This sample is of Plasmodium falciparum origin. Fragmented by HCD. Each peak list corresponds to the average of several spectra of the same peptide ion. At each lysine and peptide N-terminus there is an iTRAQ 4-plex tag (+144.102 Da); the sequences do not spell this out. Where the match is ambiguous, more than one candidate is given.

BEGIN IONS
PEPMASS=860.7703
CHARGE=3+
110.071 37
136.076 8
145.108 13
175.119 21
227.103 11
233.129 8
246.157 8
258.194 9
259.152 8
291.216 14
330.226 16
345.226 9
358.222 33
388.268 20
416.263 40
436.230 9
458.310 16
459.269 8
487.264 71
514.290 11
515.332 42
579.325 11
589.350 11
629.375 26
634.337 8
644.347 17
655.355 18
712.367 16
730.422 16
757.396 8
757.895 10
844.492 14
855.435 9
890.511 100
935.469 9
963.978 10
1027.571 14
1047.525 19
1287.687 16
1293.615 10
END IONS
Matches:
- GGVEPAGPGGGSPEPYHPTLGIYAR	99%
PTMs: only the fixed ones
Bonds covered: 11 of 24
Assigned peaks:
* 175.119 = y1
* 246.157 = y2
* 579.325 = y5
* 890.511 = y8
* 1027.571 = y9
* 514.290 = y9++
* 1287.687 = y11
* 644.347 = y11++
* 757.396 = y13++
* 1047.525 = y21++
* 259.152 = b2
* 358.222 = b3
* 487.264 = b4
* 655.355 = b6
* 1293.615 = b14
* 330.226 = a3
* 459.269 = a4
* 227.103 = int(EP)
* 110.071 = H immonium
* 136.076 = Y immonium
* 145.108 = cleaved tag
* 757.895 = y13++ M+1